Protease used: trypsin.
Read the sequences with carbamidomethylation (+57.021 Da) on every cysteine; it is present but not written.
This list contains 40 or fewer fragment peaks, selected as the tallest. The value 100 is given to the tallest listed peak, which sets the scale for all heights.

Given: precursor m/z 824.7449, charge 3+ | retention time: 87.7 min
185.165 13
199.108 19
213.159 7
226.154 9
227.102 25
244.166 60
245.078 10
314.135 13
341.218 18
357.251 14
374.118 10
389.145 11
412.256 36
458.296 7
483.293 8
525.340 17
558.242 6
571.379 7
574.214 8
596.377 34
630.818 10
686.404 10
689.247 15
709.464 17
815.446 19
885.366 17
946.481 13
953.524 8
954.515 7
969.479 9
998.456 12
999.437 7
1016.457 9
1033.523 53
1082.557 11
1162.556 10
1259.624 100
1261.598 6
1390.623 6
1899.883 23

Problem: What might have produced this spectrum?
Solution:
#1 IVQAIALDEEMPESMEDLTLPK (almost certain, 99%)

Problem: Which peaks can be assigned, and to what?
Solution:
1259.624 → y11
244.166 → y2
1033.523 → y9
412.256 → b4
596.377 → b6
227.102 → internal-PE
815.446 → y7
199.108 → internal-PE-CO
341.218 → b3
525.340 → b5
709.464 → b7
689.247 → internal-PESMED
357.251 → y3
185.165 → a2
946.481 → y8
314.135 → internal-PES
1082.557 → b10
1162.556 → y10
374.118 → internal-DEE
245.078 → internal-DE
686.404 → y6
226.154 → y2-H2O
574.214 → internal-PESME
953.524 → b9
571.379 → y5
458.296 → y4
213.159 → b2

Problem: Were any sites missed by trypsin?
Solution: Missed sites: 0.